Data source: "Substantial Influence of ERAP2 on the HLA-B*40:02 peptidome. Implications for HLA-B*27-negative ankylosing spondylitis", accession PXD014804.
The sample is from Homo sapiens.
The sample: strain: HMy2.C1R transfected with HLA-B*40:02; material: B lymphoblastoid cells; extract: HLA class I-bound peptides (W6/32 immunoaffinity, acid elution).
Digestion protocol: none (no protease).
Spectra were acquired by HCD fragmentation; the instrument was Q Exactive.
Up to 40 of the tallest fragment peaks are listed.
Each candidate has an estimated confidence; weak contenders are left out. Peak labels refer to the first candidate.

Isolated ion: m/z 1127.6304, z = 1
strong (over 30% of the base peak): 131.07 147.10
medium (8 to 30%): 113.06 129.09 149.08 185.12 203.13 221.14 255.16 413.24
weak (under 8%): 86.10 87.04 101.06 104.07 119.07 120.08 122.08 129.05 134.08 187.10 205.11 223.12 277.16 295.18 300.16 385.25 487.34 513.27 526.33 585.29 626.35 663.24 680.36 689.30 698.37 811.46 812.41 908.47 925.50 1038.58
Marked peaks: 300.16 b3; 413.24 b4; 526.33 b5; 698.37 b7; 811.46 b8; 925.50 b9; 1038.58 b10; 585.29 y6-NH3; 680.36 b7-H2O; 908.47 b9-NH3; 385.25 a4; 86.10 immonium L/I
Proposed peptides:
1) GEIIIDGINIA [0.90]
Modifications: none | Molecular formula: C50H86N12O17 | Precursor mass error: -0.2 ppm | Explained intensity: 16% | Cleavages seen: 7 of 10 | Protein match: Multidrug resistance-associated protein 1 (ABCC1, P33527) | Protein positions: 1349-1359 | Species: Homo sapiens | Neutral mass: 1126.623 Da | Order not fixed by the main ion series: G1-I3, D6-G7